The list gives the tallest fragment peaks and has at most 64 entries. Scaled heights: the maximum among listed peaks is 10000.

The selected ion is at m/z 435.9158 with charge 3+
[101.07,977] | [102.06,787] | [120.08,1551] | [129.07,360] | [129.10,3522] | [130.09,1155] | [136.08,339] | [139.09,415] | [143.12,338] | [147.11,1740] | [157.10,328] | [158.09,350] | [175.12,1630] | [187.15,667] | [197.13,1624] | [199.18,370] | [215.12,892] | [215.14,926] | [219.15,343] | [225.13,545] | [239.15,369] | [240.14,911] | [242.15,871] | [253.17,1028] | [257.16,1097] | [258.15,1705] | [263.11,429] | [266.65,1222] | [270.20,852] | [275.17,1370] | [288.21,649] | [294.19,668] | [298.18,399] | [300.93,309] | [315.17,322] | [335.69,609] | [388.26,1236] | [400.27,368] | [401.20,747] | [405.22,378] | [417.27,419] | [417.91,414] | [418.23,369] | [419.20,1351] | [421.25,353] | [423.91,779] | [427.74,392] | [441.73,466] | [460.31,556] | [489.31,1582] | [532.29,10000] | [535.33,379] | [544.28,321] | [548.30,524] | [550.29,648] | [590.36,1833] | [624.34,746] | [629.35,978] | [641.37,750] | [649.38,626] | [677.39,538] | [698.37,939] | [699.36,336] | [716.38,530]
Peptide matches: {"LRFDPSTTIQK": "99%"}
Molecular formula: C58H96N16O18
Calculated monoisotopic mass: 1304.7089 Da
Bond coverage: 9 of 10
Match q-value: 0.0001
From protein: Cytidylate kinase (cmk, A0A7Z8CXC5)
Residues: 69-79
Organism: Carnobacterium divergens
Fragment ions: b4 = 532.29 | y1-18 = 129.10 | y5 = 590.36 | y1 = 147.11 | y2-17 = 258.15 | int. TI-18 = 197.13 | y4 = 489.31 | imm(F) = 120.08 | y2 = 275.17 | y3 = 388.26 | b4^2+ = 266.65 | y1-17 = 130.09 | y2-18 = 257.16 | b2-17 = 253.17 | b5 = 629.35 | imm(Q) = 101.07 | b6-18 = 698.37 | int. TI = 215.14 | int. IQ = 242.15 | b2 = 270.20 | int. TI-28 = 187.15 | y6 = 677.39 | b6 = 716.38 | int. FD = 263.11 | b3 = 417.27 | b5^2+ = 315.17

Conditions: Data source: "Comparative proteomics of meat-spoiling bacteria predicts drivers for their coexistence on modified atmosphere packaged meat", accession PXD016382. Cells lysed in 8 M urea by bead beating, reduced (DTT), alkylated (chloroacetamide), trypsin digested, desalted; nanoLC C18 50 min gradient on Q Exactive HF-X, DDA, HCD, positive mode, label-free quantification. Recorded for this sample: material: bacterial cells; medium: meat simulation medium; time: exponential growth phase. Protein cleavage by trypsin. Mass spectrometer: Q Exactive HF-X. Fragmentation method: HCD.